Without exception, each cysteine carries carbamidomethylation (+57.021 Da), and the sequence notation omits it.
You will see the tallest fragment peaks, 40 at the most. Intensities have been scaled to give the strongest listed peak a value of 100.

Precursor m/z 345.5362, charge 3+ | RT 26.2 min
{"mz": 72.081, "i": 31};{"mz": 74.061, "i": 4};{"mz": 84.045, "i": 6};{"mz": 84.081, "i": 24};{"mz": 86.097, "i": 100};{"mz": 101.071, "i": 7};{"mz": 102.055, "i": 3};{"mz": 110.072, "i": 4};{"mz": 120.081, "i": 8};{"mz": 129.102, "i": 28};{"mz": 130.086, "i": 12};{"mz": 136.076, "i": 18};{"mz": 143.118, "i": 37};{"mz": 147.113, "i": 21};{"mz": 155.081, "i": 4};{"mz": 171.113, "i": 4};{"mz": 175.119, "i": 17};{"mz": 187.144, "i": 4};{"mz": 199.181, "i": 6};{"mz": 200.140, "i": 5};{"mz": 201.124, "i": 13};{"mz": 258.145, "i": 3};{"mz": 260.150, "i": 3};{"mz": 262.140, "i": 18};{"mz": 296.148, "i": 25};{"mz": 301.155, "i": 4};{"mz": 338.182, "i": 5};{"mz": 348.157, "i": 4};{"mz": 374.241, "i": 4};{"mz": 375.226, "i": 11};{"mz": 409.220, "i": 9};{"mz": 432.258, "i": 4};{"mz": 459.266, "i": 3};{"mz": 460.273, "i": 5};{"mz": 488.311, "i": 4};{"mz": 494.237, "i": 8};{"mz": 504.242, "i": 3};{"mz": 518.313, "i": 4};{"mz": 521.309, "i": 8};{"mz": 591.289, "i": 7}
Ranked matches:
- AKPSYLIDK [very high]
Chemical formula: C48H79N11O14; Taxon: Mus musculus; Precursor neutral mass: 1033.587 Da
Explained peaks: imm(L/I) at 86.097, y1-H2O at 129.102, imm(K-NH3) at 84.081, y1 at 147.113, y2 at 262.140, imm(Y) at 136.076, y1-NH3 at 130.086, y3 at 375.226, b2 at 200.140, y4 at 488.311, y1 2+ at 74.061, internal-PSY at 348.157

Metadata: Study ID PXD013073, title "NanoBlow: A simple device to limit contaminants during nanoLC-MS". Sample origin: Mus musculus. Conditions of this sample: material: brain tryptic digest; dose: 100 ng peptide injected. Peptides were generated by digestion with trypsin. MS2 spectra: HCD, acquired on Q Exactive.